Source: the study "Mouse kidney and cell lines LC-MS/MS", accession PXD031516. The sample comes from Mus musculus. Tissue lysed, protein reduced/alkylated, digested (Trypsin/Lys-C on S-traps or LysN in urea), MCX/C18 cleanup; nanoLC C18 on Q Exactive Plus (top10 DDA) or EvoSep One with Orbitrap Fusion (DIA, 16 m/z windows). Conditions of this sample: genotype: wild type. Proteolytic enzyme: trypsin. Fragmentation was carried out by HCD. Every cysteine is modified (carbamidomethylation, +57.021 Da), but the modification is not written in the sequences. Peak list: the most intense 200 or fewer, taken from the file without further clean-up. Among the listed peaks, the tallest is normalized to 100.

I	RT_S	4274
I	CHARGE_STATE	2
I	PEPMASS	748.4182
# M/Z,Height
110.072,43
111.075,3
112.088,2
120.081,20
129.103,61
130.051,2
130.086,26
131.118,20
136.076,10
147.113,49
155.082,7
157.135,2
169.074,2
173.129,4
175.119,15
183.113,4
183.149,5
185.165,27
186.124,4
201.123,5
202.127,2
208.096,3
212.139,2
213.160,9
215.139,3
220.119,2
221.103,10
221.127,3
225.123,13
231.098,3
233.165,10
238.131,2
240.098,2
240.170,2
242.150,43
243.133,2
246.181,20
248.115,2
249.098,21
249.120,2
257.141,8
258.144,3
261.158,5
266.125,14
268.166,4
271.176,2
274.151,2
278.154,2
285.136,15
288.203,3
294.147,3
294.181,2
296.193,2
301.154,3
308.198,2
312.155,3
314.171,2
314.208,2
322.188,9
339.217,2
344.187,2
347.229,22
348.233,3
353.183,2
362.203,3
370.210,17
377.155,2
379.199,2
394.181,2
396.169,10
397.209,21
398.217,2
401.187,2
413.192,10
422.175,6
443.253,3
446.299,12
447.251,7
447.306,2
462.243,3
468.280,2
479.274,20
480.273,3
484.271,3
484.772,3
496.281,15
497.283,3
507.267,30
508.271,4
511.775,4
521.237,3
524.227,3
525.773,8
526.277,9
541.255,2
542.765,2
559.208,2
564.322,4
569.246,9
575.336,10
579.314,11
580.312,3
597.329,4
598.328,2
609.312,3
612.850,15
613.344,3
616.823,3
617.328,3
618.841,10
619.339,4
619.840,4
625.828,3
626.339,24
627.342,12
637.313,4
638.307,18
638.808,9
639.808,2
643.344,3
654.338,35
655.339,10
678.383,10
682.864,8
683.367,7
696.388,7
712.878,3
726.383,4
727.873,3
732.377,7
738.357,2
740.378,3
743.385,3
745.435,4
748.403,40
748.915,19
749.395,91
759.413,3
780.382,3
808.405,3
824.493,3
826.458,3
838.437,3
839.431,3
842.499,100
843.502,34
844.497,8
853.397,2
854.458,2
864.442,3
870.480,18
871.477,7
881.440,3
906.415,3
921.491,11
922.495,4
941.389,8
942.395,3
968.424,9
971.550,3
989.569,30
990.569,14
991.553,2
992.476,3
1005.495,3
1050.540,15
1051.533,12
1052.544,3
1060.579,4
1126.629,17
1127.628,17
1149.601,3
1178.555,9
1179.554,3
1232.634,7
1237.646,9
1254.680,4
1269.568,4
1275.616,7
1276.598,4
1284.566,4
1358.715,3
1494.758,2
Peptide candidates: {"LQQHFPGIEVTVK": "99%"}
Modified residues: none; Calculated mass: 1494.8195 Da; Error: +1.6 ppm; Organism: Mus musculus; Precursor neutral mass: 1494.822 Da; Stretches of unproven order: L1-Q2
Identified fragments: 110.072 is imm(H) | 111.075 is imm(H) iso1 | 120.081 is imm(F) | 129.103 is y(1)-H2O | 130.086 is y(1)-NH3 | 147.113 is y(1) | 155.082 is PG internal | 173.129 is VT-CO internal | 183.113 is VT-H2O internal | 201.123 is VT internal | 215.139 is IE-CO internal | 225.123 is b(2)-NH3 | 238.131 is QH-CO internal | 242.150 is b(2) | 243.133 is IE internal | 246.181 is y(2) | 257.141 is HF-CO internal | 258.144 is HF-CO internal iso1 | 266.125 is QH internal | 268.166 is PGI internal | 285.136 is HF internal | 347.229 is y(3) | 348.233 is y(3) iso1 | 353.183 is b(3)-NH3 | 370.210 is b(3) | 394.181 is QQH internal | 397.209 is PGIE internal | 413.192 is QHF internal | 443.253 is IEVT internal | 446.299 is y(4) | 447.306 is y(4) iso1 | 479.274 is a(4) | 480.273 is a(4) iso1 | 507.267 is b(4) | 508.271 is b(4) iso1 | 525.773 is b(9)++ | 526.277 is b(9)++ iso1 | 541.255 is QQHF internal | 575.336 is y(5) | 616.823 is b(11)-H2O++ | 617.328 is b(11)-NH3++ | 618.841 is y(11)-H2O++ | 619.339 is y(11)-H2O++ iso1 | 619.840 is y(11)-H2O++ iso2 | 625.828 is b(11)++ | 626.339 is a(5) | 627.342 is a(5) iso1 | 637.313 is b(5)-NH3 | 654.338 is b(5) | 655.339 is b(5) iso1 | 682.864 is y(12)-H2O++ | 683.367 is y(12)-H2O++ iso1 | 745.435 is y(7) | 808.405 is b(7) | 824.493 is y(8)-H2O | 842.499 is y(8) | 843.502 is y(8) iso1 | 921.491 is b(8) | 922.495 is b(8) iso1 | 971.550 is y(9)-H2O | 989.569 is y(9) | 990.569 is y(9) iso1 | 1050.540 is b(9) | 1126.629 is y(10) | 1127.628 is y(10) iso1 | 1149.601 is b(10) | 1232.634 is b(11)-H2O | 1237.646 is y(11)-NH3 | 1254.680 is y(11)